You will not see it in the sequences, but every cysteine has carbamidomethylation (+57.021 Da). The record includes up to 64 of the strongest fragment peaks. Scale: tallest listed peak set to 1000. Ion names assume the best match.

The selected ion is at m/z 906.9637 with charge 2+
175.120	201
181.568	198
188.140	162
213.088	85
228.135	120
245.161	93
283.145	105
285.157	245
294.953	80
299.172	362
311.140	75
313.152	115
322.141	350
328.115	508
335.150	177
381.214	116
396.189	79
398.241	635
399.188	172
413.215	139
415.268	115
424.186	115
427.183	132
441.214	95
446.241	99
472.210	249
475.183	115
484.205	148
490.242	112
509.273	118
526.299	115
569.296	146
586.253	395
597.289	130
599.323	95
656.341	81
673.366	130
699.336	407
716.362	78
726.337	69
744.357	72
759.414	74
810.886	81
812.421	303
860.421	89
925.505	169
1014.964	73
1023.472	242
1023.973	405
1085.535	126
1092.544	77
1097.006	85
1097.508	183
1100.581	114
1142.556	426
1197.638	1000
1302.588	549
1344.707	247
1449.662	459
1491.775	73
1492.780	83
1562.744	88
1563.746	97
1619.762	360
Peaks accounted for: 175.120 is y1, 490.242 is y3, 759.414 is y5, 1100.581 is y8, 1197.638 is y9, 599.323 is y9++, 1344.707 is y10, 1491.775 is y11, 322.141 is b3, 1492.780 is y11 isotope
First choice: SAYFFPNNLK[Acetyl]VWER (confident)
Modified residues: acetylation on K10; Calculated mass: 1811.8995 Da; Matched intensity: 19%

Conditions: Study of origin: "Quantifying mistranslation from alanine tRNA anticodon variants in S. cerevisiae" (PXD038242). Derived from Saccharomyces cerevisiae. Conditions of this sample: material: cells; medium: medium lacking leucine and uracil. The digestion used trypsin. Run on Orbitrap Eclipse, fragmented with HCD.